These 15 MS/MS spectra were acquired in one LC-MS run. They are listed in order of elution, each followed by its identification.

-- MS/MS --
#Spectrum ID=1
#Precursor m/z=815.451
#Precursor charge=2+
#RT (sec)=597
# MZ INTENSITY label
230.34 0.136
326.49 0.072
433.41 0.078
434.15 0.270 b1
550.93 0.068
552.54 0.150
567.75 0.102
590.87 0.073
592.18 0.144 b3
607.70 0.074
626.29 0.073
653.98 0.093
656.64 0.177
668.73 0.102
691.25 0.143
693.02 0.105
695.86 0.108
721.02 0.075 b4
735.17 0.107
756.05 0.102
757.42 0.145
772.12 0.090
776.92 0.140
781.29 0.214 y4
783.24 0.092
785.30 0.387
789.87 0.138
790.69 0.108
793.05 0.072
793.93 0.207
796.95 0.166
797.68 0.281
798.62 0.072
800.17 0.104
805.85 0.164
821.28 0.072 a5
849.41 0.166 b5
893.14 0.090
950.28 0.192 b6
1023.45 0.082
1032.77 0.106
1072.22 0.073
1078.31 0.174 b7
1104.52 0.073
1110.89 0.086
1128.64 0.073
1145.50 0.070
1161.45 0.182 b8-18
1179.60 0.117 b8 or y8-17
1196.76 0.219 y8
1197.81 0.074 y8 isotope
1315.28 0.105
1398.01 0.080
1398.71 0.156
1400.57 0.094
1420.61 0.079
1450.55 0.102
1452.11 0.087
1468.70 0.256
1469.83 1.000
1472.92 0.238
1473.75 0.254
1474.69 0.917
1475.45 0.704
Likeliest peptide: [+304.2071]-EASEQTQTK[+304.2071]
Chance of being right: 0.90

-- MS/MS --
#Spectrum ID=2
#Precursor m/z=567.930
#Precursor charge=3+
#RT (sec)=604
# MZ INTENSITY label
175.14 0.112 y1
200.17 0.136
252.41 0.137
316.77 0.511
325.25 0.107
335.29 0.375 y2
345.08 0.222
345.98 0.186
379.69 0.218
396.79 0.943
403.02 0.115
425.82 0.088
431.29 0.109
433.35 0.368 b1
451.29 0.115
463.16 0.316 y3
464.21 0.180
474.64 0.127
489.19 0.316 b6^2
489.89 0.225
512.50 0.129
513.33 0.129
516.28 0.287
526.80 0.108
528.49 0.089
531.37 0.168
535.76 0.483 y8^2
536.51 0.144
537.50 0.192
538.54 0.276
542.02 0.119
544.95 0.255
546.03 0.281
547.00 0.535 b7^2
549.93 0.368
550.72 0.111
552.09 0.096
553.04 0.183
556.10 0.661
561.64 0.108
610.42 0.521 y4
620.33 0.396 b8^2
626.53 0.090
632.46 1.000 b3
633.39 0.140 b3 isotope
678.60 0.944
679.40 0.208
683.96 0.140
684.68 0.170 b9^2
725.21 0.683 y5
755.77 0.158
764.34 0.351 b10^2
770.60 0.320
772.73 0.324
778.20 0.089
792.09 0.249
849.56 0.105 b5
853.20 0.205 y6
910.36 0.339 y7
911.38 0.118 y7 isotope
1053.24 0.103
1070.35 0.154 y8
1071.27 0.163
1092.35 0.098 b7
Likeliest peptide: [+304.2071]-QAQC[+57.0215]GQDFQC[+57.0215]R
Chance of being right: 0.99

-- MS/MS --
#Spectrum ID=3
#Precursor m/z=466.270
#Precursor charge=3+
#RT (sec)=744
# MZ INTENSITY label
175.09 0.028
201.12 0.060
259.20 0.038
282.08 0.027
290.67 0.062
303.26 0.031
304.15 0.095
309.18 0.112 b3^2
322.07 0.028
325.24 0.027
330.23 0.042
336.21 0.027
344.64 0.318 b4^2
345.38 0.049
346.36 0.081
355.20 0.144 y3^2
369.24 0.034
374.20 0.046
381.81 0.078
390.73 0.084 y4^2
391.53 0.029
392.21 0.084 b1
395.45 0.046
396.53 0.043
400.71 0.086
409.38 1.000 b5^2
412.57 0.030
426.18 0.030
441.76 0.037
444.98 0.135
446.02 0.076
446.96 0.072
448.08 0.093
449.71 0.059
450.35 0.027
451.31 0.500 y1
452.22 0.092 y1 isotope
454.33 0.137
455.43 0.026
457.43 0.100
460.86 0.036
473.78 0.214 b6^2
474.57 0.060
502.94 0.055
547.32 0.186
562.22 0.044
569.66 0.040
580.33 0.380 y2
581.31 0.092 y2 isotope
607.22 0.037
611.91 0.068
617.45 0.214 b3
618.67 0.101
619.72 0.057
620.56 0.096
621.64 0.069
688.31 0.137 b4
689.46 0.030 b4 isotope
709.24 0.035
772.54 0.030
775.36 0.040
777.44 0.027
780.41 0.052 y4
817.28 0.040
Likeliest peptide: [+304.2071]-SPQAEEK[+304.2071]
Chance of being right: 0.95

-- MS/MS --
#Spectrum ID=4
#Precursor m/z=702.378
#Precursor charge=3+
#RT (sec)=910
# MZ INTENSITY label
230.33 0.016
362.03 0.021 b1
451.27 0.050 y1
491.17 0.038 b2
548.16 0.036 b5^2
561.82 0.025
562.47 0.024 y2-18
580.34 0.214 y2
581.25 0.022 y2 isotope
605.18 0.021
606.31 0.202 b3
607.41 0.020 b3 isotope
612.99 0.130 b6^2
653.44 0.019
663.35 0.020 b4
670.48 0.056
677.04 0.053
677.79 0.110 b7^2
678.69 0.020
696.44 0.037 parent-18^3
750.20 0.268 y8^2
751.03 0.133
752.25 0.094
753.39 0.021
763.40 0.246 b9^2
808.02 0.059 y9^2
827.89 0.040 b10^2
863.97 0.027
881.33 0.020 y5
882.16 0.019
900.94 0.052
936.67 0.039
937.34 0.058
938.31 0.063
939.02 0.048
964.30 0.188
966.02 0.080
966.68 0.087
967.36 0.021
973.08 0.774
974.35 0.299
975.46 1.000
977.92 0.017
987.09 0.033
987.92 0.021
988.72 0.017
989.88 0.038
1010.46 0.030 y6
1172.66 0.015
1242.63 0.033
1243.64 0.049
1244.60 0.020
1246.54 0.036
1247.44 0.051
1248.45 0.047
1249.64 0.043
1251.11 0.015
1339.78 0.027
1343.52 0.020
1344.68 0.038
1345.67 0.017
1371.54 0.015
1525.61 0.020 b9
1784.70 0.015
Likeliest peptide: [+304.2071]-GEDGK[+304.2071]EEGDEK[+304.2071]
Chance of being right: 0.99

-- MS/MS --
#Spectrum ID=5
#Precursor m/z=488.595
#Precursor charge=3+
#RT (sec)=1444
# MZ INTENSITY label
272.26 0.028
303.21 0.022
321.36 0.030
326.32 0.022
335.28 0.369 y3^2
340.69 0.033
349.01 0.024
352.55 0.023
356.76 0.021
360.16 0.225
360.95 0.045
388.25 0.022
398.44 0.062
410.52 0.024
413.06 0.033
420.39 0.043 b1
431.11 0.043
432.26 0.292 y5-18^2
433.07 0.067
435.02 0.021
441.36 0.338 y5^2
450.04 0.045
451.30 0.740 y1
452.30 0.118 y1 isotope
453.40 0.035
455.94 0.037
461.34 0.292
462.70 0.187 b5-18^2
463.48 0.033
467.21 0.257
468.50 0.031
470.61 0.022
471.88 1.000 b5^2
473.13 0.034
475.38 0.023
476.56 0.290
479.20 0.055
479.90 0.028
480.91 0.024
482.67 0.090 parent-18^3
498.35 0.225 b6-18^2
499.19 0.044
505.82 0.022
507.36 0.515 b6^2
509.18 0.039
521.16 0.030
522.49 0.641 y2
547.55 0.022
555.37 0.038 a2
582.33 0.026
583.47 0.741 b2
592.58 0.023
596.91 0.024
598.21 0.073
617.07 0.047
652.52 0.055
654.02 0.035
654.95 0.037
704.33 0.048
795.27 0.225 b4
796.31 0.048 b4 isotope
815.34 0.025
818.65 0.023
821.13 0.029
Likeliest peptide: [+304.2071]-DYPDM[+15.9949]AK[+304.2071]
Chance of being right: 0.98

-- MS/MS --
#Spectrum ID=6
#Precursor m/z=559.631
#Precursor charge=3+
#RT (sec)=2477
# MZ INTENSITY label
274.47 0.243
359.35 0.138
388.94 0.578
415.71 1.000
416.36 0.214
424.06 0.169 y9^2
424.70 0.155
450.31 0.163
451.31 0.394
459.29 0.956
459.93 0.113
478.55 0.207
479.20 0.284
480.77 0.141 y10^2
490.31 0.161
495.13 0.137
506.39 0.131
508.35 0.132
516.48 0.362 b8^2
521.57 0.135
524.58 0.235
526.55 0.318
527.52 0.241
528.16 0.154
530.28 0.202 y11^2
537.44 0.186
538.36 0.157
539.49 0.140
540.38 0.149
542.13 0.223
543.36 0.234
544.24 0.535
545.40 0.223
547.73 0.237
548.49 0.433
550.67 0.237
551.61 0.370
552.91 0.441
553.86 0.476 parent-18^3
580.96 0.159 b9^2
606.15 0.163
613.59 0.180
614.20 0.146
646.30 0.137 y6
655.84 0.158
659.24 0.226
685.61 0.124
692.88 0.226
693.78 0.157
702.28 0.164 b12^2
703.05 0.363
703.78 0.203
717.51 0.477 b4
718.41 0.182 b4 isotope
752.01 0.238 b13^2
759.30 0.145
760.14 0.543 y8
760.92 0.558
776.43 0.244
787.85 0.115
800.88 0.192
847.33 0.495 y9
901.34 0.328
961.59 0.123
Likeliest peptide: [+304.2071]-SPEVLSGGEDGAVR
Chance of being right: 0.99

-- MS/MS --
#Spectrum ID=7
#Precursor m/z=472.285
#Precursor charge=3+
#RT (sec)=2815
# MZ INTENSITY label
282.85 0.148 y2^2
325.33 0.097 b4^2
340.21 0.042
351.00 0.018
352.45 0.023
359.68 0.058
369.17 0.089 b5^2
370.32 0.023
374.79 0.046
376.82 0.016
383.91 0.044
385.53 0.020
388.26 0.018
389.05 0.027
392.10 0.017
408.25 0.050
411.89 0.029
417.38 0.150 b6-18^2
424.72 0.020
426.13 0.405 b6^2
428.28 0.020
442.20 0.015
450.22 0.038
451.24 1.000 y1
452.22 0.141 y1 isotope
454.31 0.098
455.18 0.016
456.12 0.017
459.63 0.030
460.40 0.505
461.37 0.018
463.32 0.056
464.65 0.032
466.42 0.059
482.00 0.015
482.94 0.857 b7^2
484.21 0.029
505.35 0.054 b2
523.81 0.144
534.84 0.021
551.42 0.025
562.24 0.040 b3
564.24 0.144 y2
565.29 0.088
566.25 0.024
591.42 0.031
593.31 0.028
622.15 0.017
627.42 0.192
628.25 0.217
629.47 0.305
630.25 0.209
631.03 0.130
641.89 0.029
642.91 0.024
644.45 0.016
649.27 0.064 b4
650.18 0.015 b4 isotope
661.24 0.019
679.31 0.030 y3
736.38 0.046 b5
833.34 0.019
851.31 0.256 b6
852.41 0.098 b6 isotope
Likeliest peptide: [+304.2071]-SLGSSDLK[+304.2071]
Chance of being right: 0.99

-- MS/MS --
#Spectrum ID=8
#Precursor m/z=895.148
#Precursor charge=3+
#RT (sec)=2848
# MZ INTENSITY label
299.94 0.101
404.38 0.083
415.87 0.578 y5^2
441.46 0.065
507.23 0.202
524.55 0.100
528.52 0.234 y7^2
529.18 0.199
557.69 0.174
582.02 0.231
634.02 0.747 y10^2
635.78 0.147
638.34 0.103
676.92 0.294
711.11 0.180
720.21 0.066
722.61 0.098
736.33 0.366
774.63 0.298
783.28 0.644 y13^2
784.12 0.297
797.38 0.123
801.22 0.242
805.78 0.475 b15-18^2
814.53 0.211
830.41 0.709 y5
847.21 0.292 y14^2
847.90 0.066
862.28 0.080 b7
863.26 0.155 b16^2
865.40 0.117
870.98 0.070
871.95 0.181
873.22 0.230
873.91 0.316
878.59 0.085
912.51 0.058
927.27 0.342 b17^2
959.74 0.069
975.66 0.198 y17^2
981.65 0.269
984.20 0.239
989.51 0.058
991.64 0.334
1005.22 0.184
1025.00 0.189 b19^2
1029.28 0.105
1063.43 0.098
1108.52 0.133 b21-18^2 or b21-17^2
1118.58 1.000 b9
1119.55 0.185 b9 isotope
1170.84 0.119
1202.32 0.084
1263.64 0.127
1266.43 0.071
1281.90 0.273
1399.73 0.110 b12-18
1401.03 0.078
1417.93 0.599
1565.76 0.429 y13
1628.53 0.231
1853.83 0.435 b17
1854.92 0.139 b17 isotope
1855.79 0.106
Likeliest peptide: [+304.2071]-SLAASGAQQPDSPGGPQPPGQK[+304.2071]
Chance of being right: 0.90

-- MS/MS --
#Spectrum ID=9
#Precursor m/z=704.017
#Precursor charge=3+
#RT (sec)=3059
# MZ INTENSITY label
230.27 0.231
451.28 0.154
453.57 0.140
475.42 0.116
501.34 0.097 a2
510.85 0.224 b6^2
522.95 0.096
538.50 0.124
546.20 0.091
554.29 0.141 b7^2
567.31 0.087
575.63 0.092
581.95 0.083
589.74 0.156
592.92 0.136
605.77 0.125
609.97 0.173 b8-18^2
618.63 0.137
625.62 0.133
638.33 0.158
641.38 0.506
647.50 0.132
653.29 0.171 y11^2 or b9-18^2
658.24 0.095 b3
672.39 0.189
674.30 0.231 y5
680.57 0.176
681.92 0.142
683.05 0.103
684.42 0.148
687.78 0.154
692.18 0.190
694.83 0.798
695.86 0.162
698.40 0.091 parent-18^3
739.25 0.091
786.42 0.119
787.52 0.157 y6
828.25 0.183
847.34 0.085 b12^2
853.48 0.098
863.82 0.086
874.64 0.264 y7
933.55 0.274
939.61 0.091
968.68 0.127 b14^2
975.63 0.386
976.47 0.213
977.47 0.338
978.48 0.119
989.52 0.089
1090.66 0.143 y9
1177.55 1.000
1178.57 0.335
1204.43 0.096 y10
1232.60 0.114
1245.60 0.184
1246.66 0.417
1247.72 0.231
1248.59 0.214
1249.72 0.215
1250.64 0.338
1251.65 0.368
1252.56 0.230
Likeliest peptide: [+304.2071]-SHEFTNSESLEQLER
Chance of being right: 0.90

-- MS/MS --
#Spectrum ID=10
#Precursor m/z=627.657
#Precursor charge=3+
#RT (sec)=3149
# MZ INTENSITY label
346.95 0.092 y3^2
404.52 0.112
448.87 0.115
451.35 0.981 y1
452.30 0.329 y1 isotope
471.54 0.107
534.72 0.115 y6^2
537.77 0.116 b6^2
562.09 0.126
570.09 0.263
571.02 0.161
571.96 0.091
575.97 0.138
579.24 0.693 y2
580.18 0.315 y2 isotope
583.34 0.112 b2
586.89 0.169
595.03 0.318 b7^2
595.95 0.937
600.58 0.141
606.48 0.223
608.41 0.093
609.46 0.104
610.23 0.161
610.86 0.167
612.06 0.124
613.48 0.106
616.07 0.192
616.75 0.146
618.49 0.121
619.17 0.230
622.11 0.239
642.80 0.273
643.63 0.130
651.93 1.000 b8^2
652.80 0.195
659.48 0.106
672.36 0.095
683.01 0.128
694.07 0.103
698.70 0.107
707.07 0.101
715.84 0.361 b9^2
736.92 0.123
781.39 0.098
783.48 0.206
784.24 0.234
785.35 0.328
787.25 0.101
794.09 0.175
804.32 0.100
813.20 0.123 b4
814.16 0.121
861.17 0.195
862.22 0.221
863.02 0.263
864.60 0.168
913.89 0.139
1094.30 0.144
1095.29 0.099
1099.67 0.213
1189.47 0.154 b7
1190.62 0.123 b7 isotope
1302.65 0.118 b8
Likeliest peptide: [+304.2071]-DYTEM[+15.9949]NDLQK[+304.2071]
Chance of being right: 0.99

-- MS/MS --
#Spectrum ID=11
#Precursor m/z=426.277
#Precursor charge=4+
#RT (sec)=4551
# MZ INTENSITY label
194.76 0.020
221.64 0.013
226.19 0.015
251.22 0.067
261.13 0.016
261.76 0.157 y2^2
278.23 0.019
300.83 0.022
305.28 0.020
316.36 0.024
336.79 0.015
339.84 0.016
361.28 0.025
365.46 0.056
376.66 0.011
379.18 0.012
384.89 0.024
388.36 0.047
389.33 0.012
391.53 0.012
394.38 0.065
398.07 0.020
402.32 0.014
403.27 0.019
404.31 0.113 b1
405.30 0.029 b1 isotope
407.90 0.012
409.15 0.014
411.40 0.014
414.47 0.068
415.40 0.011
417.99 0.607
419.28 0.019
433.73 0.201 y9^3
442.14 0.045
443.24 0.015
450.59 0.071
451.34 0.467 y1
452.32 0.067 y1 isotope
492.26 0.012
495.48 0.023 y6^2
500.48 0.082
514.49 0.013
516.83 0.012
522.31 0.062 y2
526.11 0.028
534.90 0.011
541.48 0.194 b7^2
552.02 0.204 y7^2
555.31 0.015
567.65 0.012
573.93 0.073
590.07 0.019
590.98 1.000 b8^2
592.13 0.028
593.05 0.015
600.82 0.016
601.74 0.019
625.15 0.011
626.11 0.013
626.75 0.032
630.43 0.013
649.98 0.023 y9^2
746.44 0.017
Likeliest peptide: [+304.2071]-VPVIRPDVAK[+304.2071]
Chance of being right: 0.98

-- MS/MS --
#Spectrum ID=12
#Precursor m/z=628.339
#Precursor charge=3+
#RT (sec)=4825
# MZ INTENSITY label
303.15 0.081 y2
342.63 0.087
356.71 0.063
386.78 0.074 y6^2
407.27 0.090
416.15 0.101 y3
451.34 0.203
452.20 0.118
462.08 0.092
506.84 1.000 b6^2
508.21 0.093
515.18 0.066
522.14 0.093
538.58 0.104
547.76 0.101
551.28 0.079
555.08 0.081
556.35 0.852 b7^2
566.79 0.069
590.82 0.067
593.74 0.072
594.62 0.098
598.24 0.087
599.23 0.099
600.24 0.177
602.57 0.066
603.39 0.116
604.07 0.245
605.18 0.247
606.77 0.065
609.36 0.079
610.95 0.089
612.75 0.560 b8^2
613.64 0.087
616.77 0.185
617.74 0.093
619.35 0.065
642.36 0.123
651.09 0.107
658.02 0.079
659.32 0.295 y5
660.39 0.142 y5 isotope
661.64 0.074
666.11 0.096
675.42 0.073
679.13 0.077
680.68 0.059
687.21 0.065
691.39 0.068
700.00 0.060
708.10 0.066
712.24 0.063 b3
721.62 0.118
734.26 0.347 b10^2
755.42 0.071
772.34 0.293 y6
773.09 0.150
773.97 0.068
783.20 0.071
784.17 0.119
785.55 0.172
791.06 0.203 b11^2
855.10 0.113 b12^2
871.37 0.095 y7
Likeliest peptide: [+304.2071]-M[+15.9949]PYTQAVINEIQR
Chance of being right: 0.90

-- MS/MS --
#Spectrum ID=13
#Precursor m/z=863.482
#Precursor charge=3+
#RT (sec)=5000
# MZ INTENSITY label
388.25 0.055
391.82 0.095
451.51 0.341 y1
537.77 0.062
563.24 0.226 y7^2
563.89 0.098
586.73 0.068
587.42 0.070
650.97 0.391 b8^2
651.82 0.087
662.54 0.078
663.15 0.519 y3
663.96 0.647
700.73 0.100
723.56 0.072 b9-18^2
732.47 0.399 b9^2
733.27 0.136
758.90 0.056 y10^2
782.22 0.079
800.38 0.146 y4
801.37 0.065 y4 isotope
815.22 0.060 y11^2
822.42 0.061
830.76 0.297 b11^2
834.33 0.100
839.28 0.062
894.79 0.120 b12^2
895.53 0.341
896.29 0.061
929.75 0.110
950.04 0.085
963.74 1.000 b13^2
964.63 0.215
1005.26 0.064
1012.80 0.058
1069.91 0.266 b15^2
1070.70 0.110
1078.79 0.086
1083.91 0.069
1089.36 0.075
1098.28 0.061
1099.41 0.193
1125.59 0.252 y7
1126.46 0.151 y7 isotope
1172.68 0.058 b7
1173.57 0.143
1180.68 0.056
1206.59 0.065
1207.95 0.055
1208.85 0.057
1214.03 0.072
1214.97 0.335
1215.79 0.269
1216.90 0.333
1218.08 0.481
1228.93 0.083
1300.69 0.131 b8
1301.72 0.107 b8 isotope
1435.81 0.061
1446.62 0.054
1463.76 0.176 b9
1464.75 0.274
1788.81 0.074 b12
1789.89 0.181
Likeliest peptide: [+304.2071]-RELQELVQYPVEHPDK[+304.2071]
Chance of being right: 0.99

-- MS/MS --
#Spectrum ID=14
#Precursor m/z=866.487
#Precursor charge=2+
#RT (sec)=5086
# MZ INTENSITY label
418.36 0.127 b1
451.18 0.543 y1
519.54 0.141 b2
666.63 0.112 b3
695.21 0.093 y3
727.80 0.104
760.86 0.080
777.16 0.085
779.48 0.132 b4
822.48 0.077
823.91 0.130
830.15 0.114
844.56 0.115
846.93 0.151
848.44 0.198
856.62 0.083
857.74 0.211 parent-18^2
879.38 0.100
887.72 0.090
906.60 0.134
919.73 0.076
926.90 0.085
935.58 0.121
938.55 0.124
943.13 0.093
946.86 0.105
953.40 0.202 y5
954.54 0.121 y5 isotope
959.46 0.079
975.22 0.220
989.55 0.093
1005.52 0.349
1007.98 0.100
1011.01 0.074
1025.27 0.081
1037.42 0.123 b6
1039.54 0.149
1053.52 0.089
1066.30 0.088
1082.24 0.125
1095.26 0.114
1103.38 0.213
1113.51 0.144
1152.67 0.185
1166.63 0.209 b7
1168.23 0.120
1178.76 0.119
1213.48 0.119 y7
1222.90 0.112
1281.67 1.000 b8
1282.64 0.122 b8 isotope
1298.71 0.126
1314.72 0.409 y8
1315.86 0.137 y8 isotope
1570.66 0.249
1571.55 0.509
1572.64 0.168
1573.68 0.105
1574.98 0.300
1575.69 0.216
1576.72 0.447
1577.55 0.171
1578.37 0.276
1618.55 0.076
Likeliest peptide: [+304.2071]-LTFLEEEDK[+304.2071]
Chance of being right: 0.99

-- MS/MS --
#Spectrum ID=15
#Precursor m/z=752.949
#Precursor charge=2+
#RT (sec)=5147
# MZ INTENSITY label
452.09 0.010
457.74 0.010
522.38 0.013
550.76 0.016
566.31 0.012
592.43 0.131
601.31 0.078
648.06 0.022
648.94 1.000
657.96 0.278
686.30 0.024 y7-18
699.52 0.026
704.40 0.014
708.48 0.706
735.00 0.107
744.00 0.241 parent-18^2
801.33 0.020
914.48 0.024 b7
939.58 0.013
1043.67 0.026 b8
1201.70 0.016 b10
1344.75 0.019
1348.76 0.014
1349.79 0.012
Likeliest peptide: [+304.2071]-GGAVIVLEGTLTA
Chance of being right: 0.90

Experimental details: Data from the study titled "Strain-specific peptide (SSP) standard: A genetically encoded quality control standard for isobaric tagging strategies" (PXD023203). Organism(s): Mus musculus. A TMTpro 16-plex reference sample built from liver proteomes of eight genetically divergent mouse strains serves as a standard to measure reporter-ion interference, using peptides carrying strain-specific missense variants. The same mixed standard was injected in triplicate with three acquisition methods (high-resolution MS2, SPS-MS3, real-time-search MS3), each with and without FAIMS ion mobility. Sample details: material: liver; mixed channels: liver from 8 mouse strains (129S1/SvImJ, A/J, C57BL/6J, CAST/EiJ, NOD/ShiLtJ, NZO/HlLtJ, PWK/PhJ, WSB/EiJ). The proteins were cleaved with trypsin. Recorded with CID fragmentation (instrument: Orbitrap Eclipse). Low-resolution MS/MS; allow 0.5 m/z on fragment masses.